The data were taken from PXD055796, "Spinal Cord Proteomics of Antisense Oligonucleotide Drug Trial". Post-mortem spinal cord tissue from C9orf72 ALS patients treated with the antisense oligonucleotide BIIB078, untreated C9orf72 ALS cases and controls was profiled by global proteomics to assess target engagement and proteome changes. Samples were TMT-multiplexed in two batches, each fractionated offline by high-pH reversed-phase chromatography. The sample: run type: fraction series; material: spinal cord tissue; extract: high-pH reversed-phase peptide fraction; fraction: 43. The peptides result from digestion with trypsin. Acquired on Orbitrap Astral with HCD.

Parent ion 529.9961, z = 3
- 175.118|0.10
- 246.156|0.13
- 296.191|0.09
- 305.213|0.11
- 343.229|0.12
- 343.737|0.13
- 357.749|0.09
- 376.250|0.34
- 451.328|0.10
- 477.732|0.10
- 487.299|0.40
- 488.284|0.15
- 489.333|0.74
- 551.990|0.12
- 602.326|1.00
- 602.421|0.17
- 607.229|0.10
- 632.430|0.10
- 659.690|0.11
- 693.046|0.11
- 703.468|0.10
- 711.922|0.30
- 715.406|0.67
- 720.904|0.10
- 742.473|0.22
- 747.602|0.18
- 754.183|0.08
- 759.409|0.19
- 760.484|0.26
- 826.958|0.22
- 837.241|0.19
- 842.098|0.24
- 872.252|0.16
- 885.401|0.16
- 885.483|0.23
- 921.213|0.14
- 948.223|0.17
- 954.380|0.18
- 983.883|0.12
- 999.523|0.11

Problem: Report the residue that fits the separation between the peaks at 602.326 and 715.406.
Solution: The gap is 113.080, which matches leucine or isoleucine (L/I), residue mass 113.084.

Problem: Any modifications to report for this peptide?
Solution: Yes, this peptide has a TMTpro tag on the N-terminus.

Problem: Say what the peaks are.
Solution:
y1+ 175.118
y2+ 246.156
whole tag 305.213
b1+ 376.250
y4+ 487.299
b2+ 489.333
y5+ 602.326
b3+ 602.421
b4+ 703.468
y6+ 715.406
b5-H2O+ 742.473
b5+ 760.484

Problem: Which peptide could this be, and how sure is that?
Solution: (+304.21)-ALLTGLLDLQAR [99%]

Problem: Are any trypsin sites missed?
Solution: There are none.

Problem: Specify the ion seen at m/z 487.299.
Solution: That's y4+ at m/z 487.299, in other words the last 4 residues (LQAR), charge 1+.